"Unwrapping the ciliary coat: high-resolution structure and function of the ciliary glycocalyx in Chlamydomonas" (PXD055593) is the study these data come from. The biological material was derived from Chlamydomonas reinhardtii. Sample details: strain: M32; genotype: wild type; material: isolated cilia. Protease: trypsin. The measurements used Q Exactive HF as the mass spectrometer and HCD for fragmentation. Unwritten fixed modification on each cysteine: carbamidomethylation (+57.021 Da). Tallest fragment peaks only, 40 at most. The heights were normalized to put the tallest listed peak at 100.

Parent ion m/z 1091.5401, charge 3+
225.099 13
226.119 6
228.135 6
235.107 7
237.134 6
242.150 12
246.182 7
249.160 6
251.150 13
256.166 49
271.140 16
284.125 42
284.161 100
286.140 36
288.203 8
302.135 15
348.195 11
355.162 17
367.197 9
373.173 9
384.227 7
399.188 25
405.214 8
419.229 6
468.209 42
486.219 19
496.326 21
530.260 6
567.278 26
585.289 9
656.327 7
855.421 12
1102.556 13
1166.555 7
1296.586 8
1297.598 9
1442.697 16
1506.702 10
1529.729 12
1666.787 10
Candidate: [Acetyl]-AAVDSVAQALAYLQVHSPQDGTSM[Oxidation]YDHLVK
Estimated probability: 90%
Alternatives: n/a
Elemental formula: C143H222N38O48S; Monoisotopic mass: 3271.5819 Da; Matched intensity: 90%; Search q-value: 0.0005; Taxon: Chlamydomonas reinhardtii; Residues whose order the peaks leave open: A1-V3, Q8-A9, L10-S17, P18-D20, G21-D26, H27-L28, V29-K30
Peak annotations:
225.099 13 internal-HS
226.119 6 internal-PQ
228.135 6 internal-QV
235.107 7 internal-AY
237.134 6 internal-VH
242.150 12 internal-LQ
246.182 7 y2
249.160 6 none
251.150 13 internal-HL
256.166 49 a3
271.140 16 internal-AQA
284.125 42 internal-VDS-18
284.161 100 b3
286.140 36 internal-AVD
288.203 8 none
302.135 15 internal-VDS
348.195 11 internal-LAY
355.162 17 none
367.197 9 none
373.173 9 internal-AVDS
384.227 7 internal-AQAL
399.188 25 b4
405.214 8 internal-YLQ
419.229 6 internal-ALAY
468.209 42 b5-18
486.219 19 b5
496.326 21 y4
530.260 6 none
567.278 26 b6-18
585.289 9 b6
656.327 7 b7
855.421 12 b9
1102.556 13 y10-64
1166.555 7 y10
1296.586 8 none
1297.598 9 none
1442.697 16 y13-64
1506.702 10 y13
1529.729 12 y14-64
1666.787 10 y15-64